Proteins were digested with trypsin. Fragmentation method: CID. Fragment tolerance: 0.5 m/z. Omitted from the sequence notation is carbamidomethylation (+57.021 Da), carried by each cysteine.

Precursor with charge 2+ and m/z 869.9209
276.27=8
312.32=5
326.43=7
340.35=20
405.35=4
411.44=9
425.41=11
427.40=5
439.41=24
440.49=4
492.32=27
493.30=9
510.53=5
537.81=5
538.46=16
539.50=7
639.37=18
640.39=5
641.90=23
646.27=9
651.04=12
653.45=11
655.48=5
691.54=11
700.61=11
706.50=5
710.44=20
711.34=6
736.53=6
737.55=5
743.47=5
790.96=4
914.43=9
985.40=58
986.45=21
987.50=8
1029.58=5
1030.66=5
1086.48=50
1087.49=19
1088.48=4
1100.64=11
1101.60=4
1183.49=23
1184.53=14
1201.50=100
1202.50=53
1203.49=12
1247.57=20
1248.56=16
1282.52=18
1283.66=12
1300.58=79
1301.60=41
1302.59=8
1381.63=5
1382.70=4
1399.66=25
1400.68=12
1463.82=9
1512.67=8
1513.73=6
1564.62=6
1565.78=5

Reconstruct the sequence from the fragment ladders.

Given a precursor m/z of 869.9209 and a charge of 2+, the neutral mass equals 1737.827 Da.

y fragments, read from the C-terminus, starting with one water and one proton (19.018):
y2 276.27: +257.25 = possibly A + W, or C(+57.02) + P, or E + K/Q, or R + T (order not shown)
y3 405.35: +129.08 = E
y4 492.32: +86.97 = S
y5 639.37: +147.05 = a gap consistent with F, or M(+15.99)
y6 710.44: +71.07 = A
y8 985.40: +274.96 = possibly C(+57.02) + D, or F + K/Q, or K/Q + M(+15.99) (order not shown)
y9 1086.48: +101.08 = T
y10 1201.50: +115.02 = D
y11 1300.58: +99.08 = V
y12 1399.66: +99.08 = V
y13 1512.67: +113.01 = L/I
Going from the last y ion to the whole peptide (MH+): 226.16 = possibly E + P, or L/I + L/I (order not shown)

Stepping through the b ions from the N-terminus, beginning from a proton (1.007):
b ion 340.35: +339.34 = a stretch of undetermined residues
b ion 439.41: +99.06 = V
b ion 538.46: +99.05 = V
b ion 653.45: +114.99 = D
b ion 914.43: +260.98 = possibly C(+57.02) + T, or F + N, or M(+15.99) + N (order not shown)
b ion 1029.58: +115.15 = D
b ion 1100.64: +71.06 = A
b ion 1247.57: +146.93 = a gap consistent with F, or M(+15.99)
b ion 1463.82: +216.25 = possibly D + T, or E + S (order not shown)
Final b -> MH+ less water: 257.00 = possibly A + W, or C(+57.02) + P, or E + K/Q, or R + T (order not shown)

Across the two ladders, b 914.43 to the complement of y 985.40: 159.99 = C(+57.02)

These singly charged ions give only part of the sequence: (226.16 Da)LVVDTCDA(146.93 Da)SE(257.25 Da). Read L as L or I.

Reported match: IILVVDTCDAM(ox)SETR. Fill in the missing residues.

II weighs 226.168, for the gap of 226.16.
M(ox) weighs 147.035, for the gap of 146.93.
TR weighs 257.149, for the gap of 257.25.
Its calculated mass is 1737.828 Da, and the precursor gives 1737.827.

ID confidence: confident
Labelled peaks: 276.27 (y_2), 312.32 (a_3), 340.35 (b_3), 405.35 (y_3), 411.44 (a_4), 439.41 (b_4), 440.49 (b_4 M+1), 492.32 (y_4), 510.53 (a_5), 538.46 (b_5), 539.50 (b_5 M+1), 639.37 (y_5), 640.39 (y_5 M+1), 641.90 (y_11-H2O 2+), 651.04 (y_11 2+), 653.45 (b_6), 691.54 (y_12-H2O 2+), 700.61 (y_12 2+), 710.44 (y_6), 711.34 (y_6 M+1), 736.53 (b_7-H2O), 914.43 (b_8), 985.40 (y_8), 986.45 (y_8 M+1), 1029.58 (b_9), 1086.48 (y_9), 1087.49 (y_9 M+1), 1100.64 (b_10), 1101.60 (b_10 M+1), 1183.49 (y_10-H2O), 1201.50 (y_10), 1202.50 (y_10 M+1), 1247.57 (b_11), 1248.56 (b_11 M+1), 1282.52 (y_11-H2O), 1283.66 (y_11-H2O M+1), 1300.58 (y_11), 1301.60 (y_11 M+1), 1381.63 (y_12-H2O), 1399.66 (y_12), 1400.68 (y_12 M+1), 1463.82 (b_13), 1512.67 (y_13), 1513.73 (y_13 M+1)